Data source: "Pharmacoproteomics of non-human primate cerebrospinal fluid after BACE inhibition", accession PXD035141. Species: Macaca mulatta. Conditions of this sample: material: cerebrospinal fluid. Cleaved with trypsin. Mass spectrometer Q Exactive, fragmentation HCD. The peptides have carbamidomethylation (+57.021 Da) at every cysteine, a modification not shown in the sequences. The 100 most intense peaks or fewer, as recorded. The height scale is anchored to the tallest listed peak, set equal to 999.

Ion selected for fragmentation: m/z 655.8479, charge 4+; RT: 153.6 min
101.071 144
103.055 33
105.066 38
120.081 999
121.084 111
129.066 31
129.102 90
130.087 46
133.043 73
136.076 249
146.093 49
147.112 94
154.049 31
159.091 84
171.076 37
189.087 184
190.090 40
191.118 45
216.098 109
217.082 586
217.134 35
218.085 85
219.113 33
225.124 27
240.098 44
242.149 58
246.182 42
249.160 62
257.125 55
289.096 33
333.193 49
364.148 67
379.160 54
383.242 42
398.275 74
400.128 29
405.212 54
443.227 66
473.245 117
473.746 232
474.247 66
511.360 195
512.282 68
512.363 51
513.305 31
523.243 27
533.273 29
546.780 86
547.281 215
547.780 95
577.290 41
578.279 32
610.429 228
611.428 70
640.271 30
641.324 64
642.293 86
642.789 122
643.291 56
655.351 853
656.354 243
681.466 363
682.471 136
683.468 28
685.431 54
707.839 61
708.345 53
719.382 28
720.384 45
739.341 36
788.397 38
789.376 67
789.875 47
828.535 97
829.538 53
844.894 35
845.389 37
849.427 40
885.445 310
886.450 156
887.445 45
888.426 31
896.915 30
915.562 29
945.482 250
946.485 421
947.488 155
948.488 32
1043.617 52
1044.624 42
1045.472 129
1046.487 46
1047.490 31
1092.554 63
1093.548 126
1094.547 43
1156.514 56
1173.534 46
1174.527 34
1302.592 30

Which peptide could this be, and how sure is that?
KGLVLVAFSQYLQQCPFEEHVK
Estimated probability: 99%

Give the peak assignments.
* 120.08 = imm F
* 681.47 = b7
* 885.45 = y7
* 136.08 = imm Y
* 610.43 = b6
* 511.36 = b5
* 886.45 = y7 M+1
* 101.07 = imm Q
* 682.47 = b7 M+1
* 1045.47 = y8
* 642.79 = y10-NH3^2
* 121.08 = imm F M+1
* 216.10 = internal SQ
* 828.54 = b8
* 147.11 = y1
* 129.10 = y1-H2O
* 642.29 = y10-H2O^2
* 398.28 = b4
* 133.04 = imm C(cam)
* 611.43 = b6 M+1
* 512.28 = y4
* 789.38 = y12^2
* 443.23 = y7^2
* 641.32 = y5
* 707.84 = y11^2
* 242.15 = internal LQ
* 643.29 = y10-NH3^2 M+1
* 1156.51 = y9-NH3
* 257.13 = internal QQ
* 405.21 = internal QYL
* 379.16 = internal SQY
* 708.35 = y11^2 M+1
* 829.54 = b8 M+1
* 1043.62 = b10
* 512.36 = b5 M+1
* 789.88 = y12^2 M+1
* 130.09 = y1-NH3
* 1173.53 = y9
* 887.45 = y7 M+2
* 191.12 = internal AF-CO
* 246.18 = y2
* 383.24 = y3
* 1044.62 = b10 M+1
* 788.40 = y6
* 845.39 = y13-NH3^2 M+1
* 739.34 = internal PFEEHV
* 844.89 = y13-NH3^2
* 219.11 = internal AF
* 289.10 = internal QC
* 513.31 = b10-H2O^2
* 896.92 = y14^2
* 640.27 = internal PFEEH
* 533.27 = internal QYLQ
* 915.56 = b9
* 683.47 = b7 M+2
* 523.24 = y8^2